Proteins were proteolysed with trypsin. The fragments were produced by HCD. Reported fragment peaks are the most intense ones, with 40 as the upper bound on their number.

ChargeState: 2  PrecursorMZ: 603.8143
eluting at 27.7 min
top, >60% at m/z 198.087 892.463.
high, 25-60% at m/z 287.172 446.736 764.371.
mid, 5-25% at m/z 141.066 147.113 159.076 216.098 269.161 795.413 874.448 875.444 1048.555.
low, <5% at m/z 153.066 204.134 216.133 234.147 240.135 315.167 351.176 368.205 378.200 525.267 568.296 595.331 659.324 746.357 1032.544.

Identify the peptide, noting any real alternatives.
ASGVPNRFSGSK
Chance of being right: 0.99
Competing matches: none

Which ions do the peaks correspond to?
m/z 141.066: b2-H2O
m/z 147.113: y1
m/z 159.076: b2
m/z 198.087: b3-H2O
m/z 216.098: b3
m/z 216.133: y2-H2O
m/z 234.147: y2
m/z 287.172: a4
m/z 315.167: b4
m/z 368.205: int. PNR
m/z 378.200: y4
m/z 446.736: y8(2+)
m/z 525.267: y5
m/z 568.296: y11(2+)
m/z 659.324: int. PNRFSG
m/z 795.413: y7
m/z 874.448: y8-H2O
m/z 875.444: y8-NH3
m/z 892.463: y8
m/z 1048.555: y10